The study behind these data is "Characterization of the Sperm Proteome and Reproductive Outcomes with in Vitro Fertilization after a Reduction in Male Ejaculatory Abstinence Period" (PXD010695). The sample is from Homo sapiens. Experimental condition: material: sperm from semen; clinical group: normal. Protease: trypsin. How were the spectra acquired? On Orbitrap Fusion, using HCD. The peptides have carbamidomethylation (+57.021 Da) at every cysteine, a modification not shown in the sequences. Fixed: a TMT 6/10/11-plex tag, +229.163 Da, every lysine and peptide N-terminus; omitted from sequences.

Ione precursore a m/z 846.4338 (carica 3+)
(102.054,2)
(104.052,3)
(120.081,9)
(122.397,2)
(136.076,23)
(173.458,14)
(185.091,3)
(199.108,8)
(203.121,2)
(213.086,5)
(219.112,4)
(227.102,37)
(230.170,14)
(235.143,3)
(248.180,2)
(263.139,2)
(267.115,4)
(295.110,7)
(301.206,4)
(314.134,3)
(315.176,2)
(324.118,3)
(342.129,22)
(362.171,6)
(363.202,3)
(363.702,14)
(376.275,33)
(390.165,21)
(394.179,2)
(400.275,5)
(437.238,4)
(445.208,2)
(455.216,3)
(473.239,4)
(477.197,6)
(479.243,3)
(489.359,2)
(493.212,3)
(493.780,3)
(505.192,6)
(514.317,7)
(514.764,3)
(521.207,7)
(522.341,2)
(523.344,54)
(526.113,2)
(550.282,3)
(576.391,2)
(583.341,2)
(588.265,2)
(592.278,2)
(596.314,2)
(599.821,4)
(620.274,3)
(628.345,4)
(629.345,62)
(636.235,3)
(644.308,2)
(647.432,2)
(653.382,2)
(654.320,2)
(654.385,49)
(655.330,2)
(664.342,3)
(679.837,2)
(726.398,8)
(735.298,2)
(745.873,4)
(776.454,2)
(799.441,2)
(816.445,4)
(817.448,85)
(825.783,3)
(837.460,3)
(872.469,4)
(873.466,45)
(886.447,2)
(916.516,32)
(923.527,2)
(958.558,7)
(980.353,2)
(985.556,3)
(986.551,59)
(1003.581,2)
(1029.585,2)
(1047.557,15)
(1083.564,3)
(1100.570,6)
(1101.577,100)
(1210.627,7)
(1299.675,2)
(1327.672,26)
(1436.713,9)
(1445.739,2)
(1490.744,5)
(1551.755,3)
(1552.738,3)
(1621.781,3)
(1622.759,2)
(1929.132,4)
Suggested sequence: AVNDPFIDPEYMVYMFK [0.99]
PTMs: only the fixed ones
Elemental formula: C114[13C]8H179N21[15N]2O31S2
Theoretical neutral mass: 2536.2788 Da
Explained intensity: 83%
Source protein: Glyceraldehyde-3-phosphate dehydrogenase, testis-specific (GAPDHS, O14556)
Species: Homo sapiens
Neutral mass: 2536.280 Da
Peptide ends: one end was not made by the enzyme
Annotation:
mz,ion
1101.577,b(8)
817.448,y(4)
629.345,b(4)
986.551,b(7)
523.344,y(2)
654.385,y(3)
873.466,b(6)
227.102,int. PE
376.275,y(1)
916.516,y(5)
1327.672,b(10)
136.076,imm Y
342.129,int. DPE
390.165,int. PEY
1047.557,y(6)
230.170,cleaved tag
1436.713,y(9)
120.081,imm F
199.108,int. PE-CO
726.398,b(5)
958.558,a(7)
521.207,int. PEYM
514.317,b(3)
1210.627,y(7)
295.110,int. YM
505.192,int. DPEY
400.275,b(2)
213.086,int. DP
1490.744,b(11)
473.239,int. DPFI
301.206,b(1)
267.115,int. YM-CO
1621.781,b(12)
455.216,int. IDPE
620.274,int. PEYMV
1083.564,b(8)-H2O
235.143,int. VY-CO
185.091,int. DP-CO
104.052,imm M
324.118,int. DPE-H2O
1551.755,y(10)
102.054,imm E
1299.675,a(10)
263.139,int. VY
394.179,int. YMV
799.441,y(4)-H2O